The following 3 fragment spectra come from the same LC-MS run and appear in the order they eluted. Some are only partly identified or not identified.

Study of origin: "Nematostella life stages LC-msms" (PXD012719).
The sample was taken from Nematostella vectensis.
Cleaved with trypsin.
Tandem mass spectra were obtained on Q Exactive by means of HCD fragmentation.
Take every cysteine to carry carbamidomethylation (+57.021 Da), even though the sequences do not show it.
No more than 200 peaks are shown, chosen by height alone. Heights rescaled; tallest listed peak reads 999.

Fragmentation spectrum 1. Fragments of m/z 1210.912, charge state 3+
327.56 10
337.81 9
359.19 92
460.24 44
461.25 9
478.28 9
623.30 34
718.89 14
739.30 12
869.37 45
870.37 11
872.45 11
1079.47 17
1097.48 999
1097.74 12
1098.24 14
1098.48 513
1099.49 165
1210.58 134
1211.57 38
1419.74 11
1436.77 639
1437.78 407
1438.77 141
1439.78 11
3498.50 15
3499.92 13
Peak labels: 1097.48 [y19^2] | 1436.77 [b12] | 718.89 [b12^2] | 1419.74 [b12-NH3] | 1210.58 [p^3] | 1437.78 [b12 iso1] | 1438.77 [b12 iso2] | 1439.78 [b12 iso3]
Candidates, best first:
#1 LQRLLIGNFFM[Oxidation]SDDGEENPWFVGNGESCLLR isolated at M+1: very weak, 25%

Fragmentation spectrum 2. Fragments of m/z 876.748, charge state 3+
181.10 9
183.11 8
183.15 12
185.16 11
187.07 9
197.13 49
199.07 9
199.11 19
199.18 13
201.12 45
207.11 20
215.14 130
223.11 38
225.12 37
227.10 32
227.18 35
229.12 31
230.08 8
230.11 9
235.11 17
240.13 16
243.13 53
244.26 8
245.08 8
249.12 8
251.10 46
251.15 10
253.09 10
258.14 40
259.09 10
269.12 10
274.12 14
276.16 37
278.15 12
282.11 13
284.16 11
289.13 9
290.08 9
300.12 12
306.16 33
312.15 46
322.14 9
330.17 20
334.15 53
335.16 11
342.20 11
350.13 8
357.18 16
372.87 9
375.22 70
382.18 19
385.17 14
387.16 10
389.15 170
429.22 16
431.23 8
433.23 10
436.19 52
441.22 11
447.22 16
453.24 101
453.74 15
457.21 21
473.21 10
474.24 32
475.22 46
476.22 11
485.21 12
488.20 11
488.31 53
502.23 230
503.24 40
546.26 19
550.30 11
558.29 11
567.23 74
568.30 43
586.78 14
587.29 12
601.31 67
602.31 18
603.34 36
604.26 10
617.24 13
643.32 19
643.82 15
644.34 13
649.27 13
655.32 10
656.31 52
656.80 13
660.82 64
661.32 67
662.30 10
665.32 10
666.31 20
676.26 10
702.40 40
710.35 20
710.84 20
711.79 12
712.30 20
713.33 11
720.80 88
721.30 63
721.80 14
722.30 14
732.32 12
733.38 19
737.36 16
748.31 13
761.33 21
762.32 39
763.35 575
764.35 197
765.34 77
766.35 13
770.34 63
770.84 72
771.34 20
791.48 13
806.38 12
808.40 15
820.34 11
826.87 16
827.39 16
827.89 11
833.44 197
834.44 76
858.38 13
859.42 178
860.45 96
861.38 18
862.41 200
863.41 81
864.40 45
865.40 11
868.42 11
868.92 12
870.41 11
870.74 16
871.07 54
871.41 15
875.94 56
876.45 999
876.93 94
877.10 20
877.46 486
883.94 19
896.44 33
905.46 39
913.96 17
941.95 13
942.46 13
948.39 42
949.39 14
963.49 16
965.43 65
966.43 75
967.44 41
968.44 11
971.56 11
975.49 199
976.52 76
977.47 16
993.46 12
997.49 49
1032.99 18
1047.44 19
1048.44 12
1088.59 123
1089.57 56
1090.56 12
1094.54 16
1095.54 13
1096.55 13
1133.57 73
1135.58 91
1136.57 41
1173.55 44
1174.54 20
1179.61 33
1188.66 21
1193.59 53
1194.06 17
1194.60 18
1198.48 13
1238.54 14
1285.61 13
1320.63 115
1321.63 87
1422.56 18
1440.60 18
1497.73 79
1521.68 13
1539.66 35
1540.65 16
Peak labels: 276.16 [y2] | 436.19 [y3] | 567.23 [y4] | 666.31 [y5] | 763.35 [y6] | 382.18 [y6^2] | 862.41 [y7] | 975.49 [y8] | 1088.59 [y9] | 243.13 [b2] | 330.17 [b3] | 864.40 [b8] | 1440.60 [b13] | 720.80 [b13^2] | 1539.66 [b14] | 770.34 [b14^2] | 826.87 [b15^2] | 1096.55 [b20^2] | 258.14 [y2-H2O] | 649.27 [y5-NH3] | 225.12 [b2-H2O] | 312.15 [b3-H2O] | 475.22 [b4-H2O] | 546.26 [b5-H2O] | 474.24 [b9-H2O^2] | 1422.56 [b13-H2O] | 711.79 [b13-H2O^2] | 712.30 [b13-NH3^2] | 1521.68 [b14-H2O] | 761.33 [b14-H2O^2] | 215.14 [a2] | 870.41 [p-H2O^3] | 322.14 [int SYA] | 342.20 [int EVI] | 350.13 [int YAD] | 488.20 [int PVMC] | 617.24 [int PVMCE] | 476.22 [b4-H2O iso1] | 721.30 [b13^2 iso1] | 721.80 [b13^2 iso2] | 722.30 [b13^2 iso3] | 764.35 [y6 iso1] | 770.84 [b14^2 iso1] | 771.34 [b14^2 iso2] | 863.41 [y7 iso1] | 865.40 [b8 iso1] | 870.74 [p-H2O^3 iso1] | 1540.65 [b14 iso1]
Candidates, best first:
#1 ELSYADGKTGCEEVIIVPVMCEK isolated at M+1: very strong, 99%
Molecular formula: C112H183N27O39S3
Bonds covered: 12 of 22

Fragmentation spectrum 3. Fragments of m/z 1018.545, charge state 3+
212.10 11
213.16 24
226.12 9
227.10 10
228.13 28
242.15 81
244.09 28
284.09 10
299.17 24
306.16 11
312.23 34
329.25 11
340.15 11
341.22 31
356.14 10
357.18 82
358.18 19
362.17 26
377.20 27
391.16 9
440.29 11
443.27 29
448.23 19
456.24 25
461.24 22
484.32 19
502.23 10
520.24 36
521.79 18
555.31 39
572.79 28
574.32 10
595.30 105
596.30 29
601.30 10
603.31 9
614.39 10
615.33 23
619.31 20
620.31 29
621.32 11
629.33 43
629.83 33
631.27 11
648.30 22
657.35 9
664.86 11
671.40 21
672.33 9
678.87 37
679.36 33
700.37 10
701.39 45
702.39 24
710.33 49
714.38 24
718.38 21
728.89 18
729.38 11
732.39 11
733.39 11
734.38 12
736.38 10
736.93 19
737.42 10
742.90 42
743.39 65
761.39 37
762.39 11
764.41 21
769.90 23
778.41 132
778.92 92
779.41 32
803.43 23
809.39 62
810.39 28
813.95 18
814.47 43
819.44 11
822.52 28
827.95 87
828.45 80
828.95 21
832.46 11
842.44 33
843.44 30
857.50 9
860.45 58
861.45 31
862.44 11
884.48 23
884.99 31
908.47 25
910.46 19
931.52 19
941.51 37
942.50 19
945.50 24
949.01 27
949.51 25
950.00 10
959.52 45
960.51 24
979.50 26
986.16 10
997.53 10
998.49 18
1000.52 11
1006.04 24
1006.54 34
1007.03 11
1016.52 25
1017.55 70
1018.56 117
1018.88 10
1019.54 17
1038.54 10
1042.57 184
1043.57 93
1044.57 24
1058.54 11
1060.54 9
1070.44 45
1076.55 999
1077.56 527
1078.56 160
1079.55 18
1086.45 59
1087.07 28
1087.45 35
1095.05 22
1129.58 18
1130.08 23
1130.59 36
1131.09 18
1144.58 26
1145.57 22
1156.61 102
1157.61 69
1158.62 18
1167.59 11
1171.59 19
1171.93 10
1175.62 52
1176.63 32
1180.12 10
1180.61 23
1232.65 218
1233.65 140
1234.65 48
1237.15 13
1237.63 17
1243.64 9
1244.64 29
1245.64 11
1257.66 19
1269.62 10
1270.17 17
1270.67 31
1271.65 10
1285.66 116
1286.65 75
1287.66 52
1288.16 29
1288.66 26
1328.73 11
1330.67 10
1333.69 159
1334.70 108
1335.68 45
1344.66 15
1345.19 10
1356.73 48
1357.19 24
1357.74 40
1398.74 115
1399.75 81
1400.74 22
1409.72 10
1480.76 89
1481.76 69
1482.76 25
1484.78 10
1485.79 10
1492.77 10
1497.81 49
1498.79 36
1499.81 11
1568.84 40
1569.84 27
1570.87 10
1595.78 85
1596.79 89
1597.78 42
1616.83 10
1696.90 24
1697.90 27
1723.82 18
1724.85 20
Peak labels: 701.39 [y6] | 814.47 [y7] | 1042.57 [y9] | 521.79 [y9^2] | 1156.61 [y10] | 1285.66 [y11] | 1398.74 [y12] | 1497.81 [y13] | 1568.84 [y14] | 1696.90 [y15] | 443.27 [b4] | 1016.52 [b9] | 1144.58 [b10] | 572.79 [b10^2] | 1257.66 [b11] | 629.33 [b11^2] | 1356.73 [b12] | 678.87 [b12^2] | 1484.78 [b13] | 742.90 [b13^2] | 778.41 [b14^2] | 827.95 [b15^2] | 884.48 [b16^2] | 949.01 [b17^2] | 1006.04 [b18^2] | 734.38 [b13-NH3^2] | 769.90 [b14-NH3^2] | 819.44 [b15-NH3^2] | 997.53 [b18-NH3^2] | 1328.73 [a12] | 299.17 [int VQA] | 341.22 [int QLV] | 356.14 [int PEE] | 357.18 [int IEN] | 456.24 [int VIEN] | 358.18 [int IEN iso1] | 629.83 [b11^2 iso1] | 778.92 [b14^2 iso1] | 779.41 [b14^2 iso2] | 828.45 [b15^2 iso1] | 828.95 [b15^2 iso2] | 884.99 [b16^2 iso1] | 949.51 [b17^2 iso1] | 1006.54 [b18^2 iso1] | 1007.03 [b18^2 iso2] | 1043.57 [y9 iso1] | 1044.57 [y9 iso2] | 1145.57 [b10 iso1] | 1157.61 [y10 iso1] | 1158.62 [y10 iso2] | 1286.65 [y11 iso1] | 1287.66 [y11 iso2] | 1288.66 [y11 iso3] | 1357.74 [b12 iso1] | 1399.75 [y12 iso1] | 1400.74 [y12 iso2] | 1485.79 [b13 iso1] | 1569.84 [y14 iso1] | 1697.90 [y15 iso1]
Candidates, best first:
#1 RTGKPEEFAQLVQAVIENPMINGEIIR isolated at M+1: very strong, 99%
Molecular formula: C134H222N38O41S
Bonds covered: 13 of 26